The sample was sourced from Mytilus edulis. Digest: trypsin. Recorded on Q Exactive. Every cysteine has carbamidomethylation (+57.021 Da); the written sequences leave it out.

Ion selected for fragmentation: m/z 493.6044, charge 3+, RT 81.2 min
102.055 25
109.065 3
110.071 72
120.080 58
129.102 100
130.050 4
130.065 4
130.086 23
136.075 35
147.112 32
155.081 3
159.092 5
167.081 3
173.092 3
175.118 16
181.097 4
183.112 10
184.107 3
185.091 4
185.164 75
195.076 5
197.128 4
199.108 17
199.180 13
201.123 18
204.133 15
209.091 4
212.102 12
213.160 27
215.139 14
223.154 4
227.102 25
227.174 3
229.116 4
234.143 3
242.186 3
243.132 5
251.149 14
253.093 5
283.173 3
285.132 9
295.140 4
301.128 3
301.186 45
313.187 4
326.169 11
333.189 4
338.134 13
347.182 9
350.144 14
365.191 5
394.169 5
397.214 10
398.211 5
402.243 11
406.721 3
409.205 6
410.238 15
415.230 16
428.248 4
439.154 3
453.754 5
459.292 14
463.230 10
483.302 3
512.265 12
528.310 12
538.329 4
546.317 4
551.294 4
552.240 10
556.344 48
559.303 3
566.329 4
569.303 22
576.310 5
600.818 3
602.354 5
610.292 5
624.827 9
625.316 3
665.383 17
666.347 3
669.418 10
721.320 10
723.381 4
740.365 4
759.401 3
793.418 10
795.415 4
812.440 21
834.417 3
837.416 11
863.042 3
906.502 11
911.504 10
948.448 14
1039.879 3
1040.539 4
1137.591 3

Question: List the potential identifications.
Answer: {"VLEPEVFHLNPGK": "high"}

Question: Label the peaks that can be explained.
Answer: {"imm(E)": 102.055, "imm(H)": 110.071, "imm(F)": 120.080, "y1-18": 129.102, "y1-17": 130.086, "y1": 147.112, "internal PG": 155.081, "internal NP-28": 184.107, "a2": 185.164, "internal EP-28": 199.108, "internal EV-28": 201.123, "y2": 204.133, "internal EP-18": 209.091, "internal NP": 212.102, "b2": 213.160, "internal LE-28": 215.139, "internal HL-28": 223.154, "internal EP": 227.102, "internal EV": 229.116, "internal LE": 243.132, "internal HL": 251.149, "y3-18": 283.173, "internal FH": 285.132, "y3": 301.186, "internal PEV": 326.169, "y6^2": 333.189, "internal HLN": 365.191, "y7^2": 406.721, "y4": 415.230, "y9-17^2": 512.265, "y5": 528.310, "y10^2": 569.303, "internal PEVFH": 610.292, "y11-18^2": 624.827, "y11-17^2": 625.316, "y6": 665.383, "internal PEVFHL": 723.381, "y7-17": 795.415, "y7": 812.440, "y8": 911.504, "y9": 1040.539, "y10": 1137.591}

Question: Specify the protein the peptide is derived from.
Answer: CPT2 (MEDL_45356, A0A8S3TUW5), residues 182 to 194.

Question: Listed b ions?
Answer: b2.

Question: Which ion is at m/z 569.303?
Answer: The peak at m/z 569.303 comes from y10^2, that is, the last 10 residues (PEVFHLNPGK), charge 2+.

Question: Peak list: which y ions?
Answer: y1, y2, y3, y4, y5, y6, y7, y8, y9 and y10.